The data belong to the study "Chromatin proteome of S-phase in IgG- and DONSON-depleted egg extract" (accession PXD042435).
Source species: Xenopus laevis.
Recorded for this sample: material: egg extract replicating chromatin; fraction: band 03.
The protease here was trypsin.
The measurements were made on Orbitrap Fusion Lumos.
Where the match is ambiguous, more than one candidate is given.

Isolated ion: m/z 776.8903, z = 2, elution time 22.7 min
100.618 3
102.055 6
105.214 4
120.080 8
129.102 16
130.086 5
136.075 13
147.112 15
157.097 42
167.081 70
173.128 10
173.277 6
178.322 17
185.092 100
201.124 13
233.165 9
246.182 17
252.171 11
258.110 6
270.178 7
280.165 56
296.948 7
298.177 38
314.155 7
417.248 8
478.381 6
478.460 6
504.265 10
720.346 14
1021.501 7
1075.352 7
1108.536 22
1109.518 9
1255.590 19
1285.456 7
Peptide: PSIFSSTITDEEVK
Confidence: moderate, 80%
Alternative assignments: PSLFSSTLTDEEVK (very low, 20%)
Leucine and isoleucine cannot be told apart here.
Precursor neutral mass: 1551.766 Da
Labelled peaks (first sequence):
- Imm-E, 102.06
- Imm-F, 120.08
- y1-H2O, 129.10
- y1-NH3, 130.09
- y1, 147.11
- a2, 157.10
- b2-H2O, 167.08
- int(SI-CO), 173.13
- b2, 185.09
- int(SI), 201.12
- y2, 246.18
- a3, 270.18
- b3-H2O, 280.17
- b3, 298.18
- y4, 504.27
- b7, 720.35
- y9, 1021.50
- y10, 1108.54
- y11, 1255.59